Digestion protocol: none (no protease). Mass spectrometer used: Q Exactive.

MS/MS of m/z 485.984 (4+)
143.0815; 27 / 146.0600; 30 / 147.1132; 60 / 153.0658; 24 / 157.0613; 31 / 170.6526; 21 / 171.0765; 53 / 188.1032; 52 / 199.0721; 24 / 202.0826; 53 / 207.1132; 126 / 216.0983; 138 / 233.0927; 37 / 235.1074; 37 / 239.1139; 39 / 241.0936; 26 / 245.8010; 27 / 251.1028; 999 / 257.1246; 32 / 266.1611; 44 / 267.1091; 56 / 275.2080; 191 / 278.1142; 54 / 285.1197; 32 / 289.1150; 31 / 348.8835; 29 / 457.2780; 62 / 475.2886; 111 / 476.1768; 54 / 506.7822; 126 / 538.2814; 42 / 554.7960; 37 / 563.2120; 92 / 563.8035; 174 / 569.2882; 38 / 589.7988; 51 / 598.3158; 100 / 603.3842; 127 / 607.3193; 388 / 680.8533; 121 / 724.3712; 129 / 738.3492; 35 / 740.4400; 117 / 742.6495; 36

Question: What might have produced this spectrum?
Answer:
1. DYNTSFSNSNAHKAEKK: confident

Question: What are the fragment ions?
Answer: y1 = 147.1132; internal-NT-CO = 188.1032; internal-SN = 202.0826; internal-SF-CO = 207.1132; internal-NT = 216.0983; internal-SF = 235.1074; a2 = 251.1028; internal-HK = 266.1611; y2 = 275.2080; internal-YN = 278.1142; internal-SNS = 289.1150; y4-H2O = 457.2780; y4 = 475.2886; b4-H2O = 476.1768; y9^2+ = 506.7822; y10-H2O^2+ = 554.7960; b5-H2O = 563.2120; y10^2+ = 563.8035; y11-H2O^2+ = 598.3158; y5 = 603.3842; y11^2+ = 607.3193; y12^2+ = 680.8533; y13^2+ = 724.3712; y6 = 740.4400

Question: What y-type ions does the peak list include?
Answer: y1, y2, y4, y5, y6, y9, y10, y11, y12 and y13.

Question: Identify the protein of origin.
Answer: Semaphorin-6D (Sema6d, Q76KF0, Mus musculus), residues 836 to 852.